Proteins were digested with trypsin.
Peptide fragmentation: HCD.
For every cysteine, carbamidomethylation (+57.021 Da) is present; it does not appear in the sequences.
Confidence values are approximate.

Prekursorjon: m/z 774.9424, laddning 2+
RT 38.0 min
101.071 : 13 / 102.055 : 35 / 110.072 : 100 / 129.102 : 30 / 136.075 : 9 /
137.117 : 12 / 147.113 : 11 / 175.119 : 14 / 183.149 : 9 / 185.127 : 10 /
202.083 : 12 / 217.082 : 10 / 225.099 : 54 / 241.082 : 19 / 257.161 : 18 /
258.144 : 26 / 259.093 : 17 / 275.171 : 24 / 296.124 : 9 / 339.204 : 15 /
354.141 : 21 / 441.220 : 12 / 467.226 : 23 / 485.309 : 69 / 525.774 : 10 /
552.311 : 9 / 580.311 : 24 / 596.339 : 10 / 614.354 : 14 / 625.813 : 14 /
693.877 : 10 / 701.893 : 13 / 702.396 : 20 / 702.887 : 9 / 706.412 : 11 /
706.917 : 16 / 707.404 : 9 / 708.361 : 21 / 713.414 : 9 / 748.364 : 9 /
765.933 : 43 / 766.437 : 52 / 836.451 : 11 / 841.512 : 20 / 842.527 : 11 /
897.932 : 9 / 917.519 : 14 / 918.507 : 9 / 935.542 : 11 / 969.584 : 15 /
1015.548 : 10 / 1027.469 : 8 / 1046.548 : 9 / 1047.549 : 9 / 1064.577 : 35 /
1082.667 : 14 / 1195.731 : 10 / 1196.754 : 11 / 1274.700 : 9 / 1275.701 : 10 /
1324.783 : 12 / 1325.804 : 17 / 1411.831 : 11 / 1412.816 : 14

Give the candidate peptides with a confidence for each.
HSELLQKVEPLQK
Estimated probability: 99%

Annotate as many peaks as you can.
101.07 immonium Q
102.06 immonium E
110.07 immonium H
129.10 y1-H2O
147.11 y1
217.08 internal SE
225.10 b2
257.16 y2-H2O
258.14 y2-NH3
275.17 y2
339.20 internal PLQ
354.14 b3
467.23 b4
485.31 y4
552.31 a5
580.31 b5
596.34 y5-H2O
614.35 y5
701.89 b12^2+
702.40 b12^2+ M+1
706.41 y12^2+
706.92 y12^2+ M+1
708.36 b6
713.41 y6
765.93 precursor-H2O^2+
766.44 precursor-NH3^2+
836.45 b7
841.51 y7
917.52 b8-H2O
918.51 b8-NH3
935.54 b8
969.58 y8
1046.55 b9-H2O
1047.55 b9-NH3
1064.58 b9
1082.67 y9
1195.73 y10
1274.70 b11
1275.70 b11 M+1
1324.78 y11
1411.83 y12

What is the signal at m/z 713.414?
The ion observed at m/z 713.414 is y6. It represents the last 6 residues (VEPLQK), charge 1+.

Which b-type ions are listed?
b2, b3, b4, b5, b6, b7, b8, b9, b11 and b12.